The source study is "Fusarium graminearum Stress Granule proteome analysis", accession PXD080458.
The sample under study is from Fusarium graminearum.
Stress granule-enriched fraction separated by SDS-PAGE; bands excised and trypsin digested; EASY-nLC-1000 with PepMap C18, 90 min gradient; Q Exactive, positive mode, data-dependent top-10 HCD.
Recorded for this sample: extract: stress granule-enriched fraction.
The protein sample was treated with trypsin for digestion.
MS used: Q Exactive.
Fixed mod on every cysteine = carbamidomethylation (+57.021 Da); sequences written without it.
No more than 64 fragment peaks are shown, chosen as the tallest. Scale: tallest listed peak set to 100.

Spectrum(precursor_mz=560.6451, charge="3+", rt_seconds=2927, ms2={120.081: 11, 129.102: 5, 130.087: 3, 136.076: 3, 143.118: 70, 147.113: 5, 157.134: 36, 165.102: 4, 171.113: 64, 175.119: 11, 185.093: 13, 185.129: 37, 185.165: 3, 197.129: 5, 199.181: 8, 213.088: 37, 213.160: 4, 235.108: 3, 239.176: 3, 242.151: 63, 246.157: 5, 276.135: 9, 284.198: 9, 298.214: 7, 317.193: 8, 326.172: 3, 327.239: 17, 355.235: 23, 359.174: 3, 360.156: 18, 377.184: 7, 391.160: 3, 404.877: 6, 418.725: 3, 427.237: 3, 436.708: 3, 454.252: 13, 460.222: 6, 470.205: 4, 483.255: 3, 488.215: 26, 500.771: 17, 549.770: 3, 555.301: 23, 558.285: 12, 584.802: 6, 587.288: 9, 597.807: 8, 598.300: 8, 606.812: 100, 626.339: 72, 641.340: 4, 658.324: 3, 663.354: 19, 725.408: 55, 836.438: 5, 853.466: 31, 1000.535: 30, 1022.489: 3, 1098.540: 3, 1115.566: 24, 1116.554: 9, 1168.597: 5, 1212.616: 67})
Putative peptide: AVAIIPDFQVATHAAR
Posterior probability: 99%
Competing matches: none close
Modified residues: none
Chemical formula: C76H122N22O21
Matched intensity: 91%
Backbone bonds with an ion: 14 of 15
Protein: Homoserine kinase (FUG_LOCUS35087, A0A2H3FFC8)
Neutral mass: 1678.913 Da
Peak labels:
  175.12 y1
  246.16 y2
  317.19 y3
  454.25 y4
  555.30 y5
  626.34 y6
  725.41 y7
  853.47 y8
  427.24 y8++
  1000.54 y9
  500.77 y9++
  1115.57 y10
  558.29 y10++
  1212.62 y11
  606.81 y11++
  663.35 y12++
  171.11 b2
  242.15 b3
  355.24 b4
  836.44 y8-NH3
  418.73 y8-NH3++
  1098.54 y10-NH3
  549.77 y10-NH3++
  597.81 y11-H2O++
  598.30 y11-NH3++
  143.12 a2
  327.24 a4
  157.13 int. AI-CO
  185.09 int. PD-CO
  185.13 int. AI
  213.09 int. PD
  276.14 int. FQ
  284.20 int. VAI
  298.21 int. AII
  326.17 int. IPD
  360.16 int. PDF
  391.16 int. DFQ
  488.22 int. PDFQ
  587.29 int. PDFQV
  658.32 int. PDFQVA
  120.08 immonium F